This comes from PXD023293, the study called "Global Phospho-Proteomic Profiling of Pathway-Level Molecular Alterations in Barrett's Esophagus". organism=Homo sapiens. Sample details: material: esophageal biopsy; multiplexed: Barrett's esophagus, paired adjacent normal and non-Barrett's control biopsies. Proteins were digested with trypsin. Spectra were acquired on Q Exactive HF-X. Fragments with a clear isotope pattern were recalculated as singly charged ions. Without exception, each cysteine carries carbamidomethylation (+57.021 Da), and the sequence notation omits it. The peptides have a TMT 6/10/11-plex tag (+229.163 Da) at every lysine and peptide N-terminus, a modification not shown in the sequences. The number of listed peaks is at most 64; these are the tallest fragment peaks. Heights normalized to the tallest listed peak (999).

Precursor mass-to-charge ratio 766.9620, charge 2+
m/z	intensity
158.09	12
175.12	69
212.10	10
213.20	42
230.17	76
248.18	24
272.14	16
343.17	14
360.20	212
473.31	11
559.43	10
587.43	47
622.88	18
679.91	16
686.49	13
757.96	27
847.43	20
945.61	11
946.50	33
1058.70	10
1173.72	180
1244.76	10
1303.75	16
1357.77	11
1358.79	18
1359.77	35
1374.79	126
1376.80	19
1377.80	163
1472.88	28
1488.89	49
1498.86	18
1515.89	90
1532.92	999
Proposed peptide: KVTGTLDANR
Est. probability: 0.99
PTMs: only the fixed ones | Matched intensity: 74% | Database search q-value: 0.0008 | Protein: Fascin (FSCN1, Q16658) | Protein positions: 399-408 | Taxon: Homo sapiens | Measured neutral mass: 1531.909 Da
Peak labels: p+ 1532.92, y3+ 360.20, b7+ 1173.72, tag ion 230.17, y1+ 175.12, b1+ 587.43, y9+ 946.50, p-H2O++ 757.96, y8+ 847.43, b8++ 622.88, b9++ 679.91, y2-NH3+ 272.14, y3-NH3+ 343.17, b2+ 686.49, y1-NH3+ 158.09, b5+ 945.61, b5++ 473.31, b6+ 1058.70, b8+ 1244.76, a1+ 559.43